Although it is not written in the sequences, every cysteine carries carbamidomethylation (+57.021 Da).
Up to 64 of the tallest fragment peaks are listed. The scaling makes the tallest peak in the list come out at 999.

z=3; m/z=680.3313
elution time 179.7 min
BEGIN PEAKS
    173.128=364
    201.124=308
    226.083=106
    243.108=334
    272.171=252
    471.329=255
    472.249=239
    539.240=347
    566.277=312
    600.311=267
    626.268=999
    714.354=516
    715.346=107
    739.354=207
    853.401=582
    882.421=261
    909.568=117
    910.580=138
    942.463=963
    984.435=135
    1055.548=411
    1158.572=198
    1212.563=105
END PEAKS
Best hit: RTDVQNIDLMNLSGFCR, 99%
PTMs: only the fixed ones
Formula: C84H139N27O28S2
Theoretical neutral mass: 2037.9724 Da
Error: -0.2 ppm
Explained intensity: 80%
Backbone bonds with an ion: 10 of 16
Neutral mass: 2037.972 Da
Order not fixed by the main ion series: R1-V4, G14-R17
Fragment ions: internal LS-CO at 173.128, internal LS at 201.124, internal QN at 243.108, b4+ at 472.249, y4+ at 539.240, b5+ at 600.311, y5+ at 626.268, b6+ at 714.354, y6+ at 739.354, y7+ at 853.401, y15-H2O++ at 882.421, b8+ at 942.463, y8+ at 984.435, b9+ at 1055.548, y10+ at 1212.563

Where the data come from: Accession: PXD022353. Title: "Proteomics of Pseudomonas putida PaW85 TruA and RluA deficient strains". Species: Pseudomonas putida KT2440. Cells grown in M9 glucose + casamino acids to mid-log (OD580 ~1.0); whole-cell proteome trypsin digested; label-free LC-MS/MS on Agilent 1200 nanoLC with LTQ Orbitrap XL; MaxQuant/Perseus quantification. Recorded for this sample: strain: PaW85 (KT2440 isogenic); material: whole cells; genotype: truA deletion; medium: M9 glucose + casamino acids; time: mid-log phase. Protease: trypsin. Instrument = LTQ Orbitrap XL.